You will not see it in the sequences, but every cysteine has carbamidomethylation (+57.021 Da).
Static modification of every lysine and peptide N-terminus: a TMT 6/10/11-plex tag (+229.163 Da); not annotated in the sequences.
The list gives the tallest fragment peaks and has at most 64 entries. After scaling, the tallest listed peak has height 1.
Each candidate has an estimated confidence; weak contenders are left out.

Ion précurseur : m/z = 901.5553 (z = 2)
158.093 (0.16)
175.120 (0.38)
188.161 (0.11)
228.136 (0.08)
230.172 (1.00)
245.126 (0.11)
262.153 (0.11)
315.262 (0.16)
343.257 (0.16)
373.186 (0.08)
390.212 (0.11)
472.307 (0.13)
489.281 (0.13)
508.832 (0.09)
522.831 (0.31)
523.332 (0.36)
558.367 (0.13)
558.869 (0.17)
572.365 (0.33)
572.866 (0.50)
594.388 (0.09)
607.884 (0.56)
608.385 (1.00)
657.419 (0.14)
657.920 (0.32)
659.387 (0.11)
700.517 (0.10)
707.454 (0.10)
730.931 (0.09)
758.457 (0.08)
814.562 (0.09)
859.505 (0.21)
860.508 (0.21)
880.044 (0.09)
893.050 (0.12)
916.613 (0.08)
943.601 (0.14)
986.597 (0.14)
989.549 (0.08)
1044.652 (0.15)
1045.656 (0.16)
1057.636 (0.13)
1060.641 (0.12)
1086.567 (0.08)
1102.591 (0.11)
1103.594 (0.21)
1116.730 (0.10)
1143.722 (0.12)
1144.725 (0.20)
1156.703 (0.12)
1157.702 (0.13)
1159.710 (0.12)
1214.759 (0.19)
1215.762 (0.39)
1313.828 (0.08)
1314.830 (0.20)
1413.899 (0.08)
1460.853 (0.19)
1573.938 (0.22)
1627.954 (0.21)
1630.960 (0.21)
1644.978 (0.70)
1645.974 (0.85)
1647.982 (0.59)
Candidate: LKNETVAVVQSR
Posterior probability: 0.99
PTMs: only the fixed ones
Calculated mass: 1801.0827 Da
Explained intensity: 37%
Bonds covered: 11 of 11
Species: Desulfitobacterium hafniense
Neutral mass: 1801.096 Da
Peak identities:
* 230.172 = cleaved tag
* 607.884 = b7++
* 175.120 = y1
* 572.365 = b6++
* 860.508 = y8 13C
* 859.505 = y8
* 1214.759 = b7
* 1045.656 = b5 13C
* 158.093 = y1-NH3
* 315.262 = a1
* 343.257 = b1
* 1044.652 = b5
* 657.419 = b8++
* 943.601 = b4
* 489.281 = y4
* 1143.722 = b6
* 1102.591 = y10
* 262.153 = y2
* 659.387 = y6
* 390.212 = y3
* 245.126 = y2-NH3
* 700.517 = b2
* 814.562 = b3
* 373.186 = y3-NH3
* 1313.828 = b8
* 758.457 = y7

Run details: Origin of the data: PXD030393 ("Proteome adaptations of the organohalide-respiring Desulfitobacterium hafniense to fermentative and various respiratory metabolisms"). Species sampled: Desulfitobacterium hafniense DCB-2. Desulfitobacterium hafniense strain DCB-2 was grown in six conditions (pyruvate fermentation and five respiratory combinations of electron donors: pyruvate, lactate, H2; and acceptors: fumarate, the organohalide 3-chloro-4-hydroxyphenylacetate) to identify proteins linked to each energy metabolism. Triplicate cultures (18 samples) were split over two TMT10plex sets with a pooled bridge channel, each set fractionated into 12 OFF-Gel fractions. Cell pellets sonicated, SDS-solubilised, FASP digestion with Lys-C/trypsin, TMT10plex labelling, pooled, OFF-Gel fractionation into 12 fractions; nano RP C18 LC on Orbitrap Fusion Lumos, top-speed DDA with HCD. Conditions of this sample: strain: DCB-2; material: cells; extract: OFF-Gel peptide fraction; fraction: 12. The proteins were cleaved with trypsin. MS2 spectra: HCD, acquired on Orbitrap Fusion Lumos.